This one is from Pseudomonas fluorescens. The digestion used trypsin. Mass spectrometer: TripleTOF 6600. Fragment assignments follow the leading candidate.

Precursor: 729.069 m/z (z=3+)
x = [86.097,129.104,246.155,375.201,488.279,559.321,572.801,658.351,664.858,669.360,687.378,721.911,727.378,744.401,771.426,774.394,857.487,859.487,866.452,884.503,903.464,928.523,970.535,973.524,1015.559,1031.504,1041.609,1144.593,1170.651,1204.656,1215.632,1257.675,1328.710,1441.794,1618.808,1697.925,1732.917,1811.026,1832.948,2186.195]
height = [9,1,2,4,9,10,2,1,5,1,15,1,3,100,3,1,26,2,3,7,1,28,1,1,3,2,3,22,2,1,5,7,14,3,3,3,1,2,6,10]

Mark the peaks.
m/z 86.097: immonium L/I
m/z 246.155: y2
m/z 375.201: y3
m/z 488.279: y4
m/z 559.321: y5
m/z 572.801: b10(2+)
m/z 664.858: b12(2+)
m/z 669.360: y6-H2O
m/z 687.378: y6
m/z 727.378: y7-NH3
m/z 744.401: y7
m/z 771.426: b7
m/z 857.487: y8
m/z 884.503: b8
m/z 928.523: y9
m/z 970.535: b18(2+)
m/z 1015.559: b9
m/z 1041.609: y10
m/z 1144.593: b10
m/z 1170.651: y11
m/z 1257.675: b11
m/z 1328.710: b12
m/z 1441.794: b13
m/z 1697.925: b16
m/z 1811.026: b17

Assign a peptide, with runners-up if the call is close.
IKGITEEIMEIALGQALEAR
Est. probability: 98%

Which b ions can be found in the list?
b7, b8, b9, b10, b11, b12, b13, b16, b17 and b18.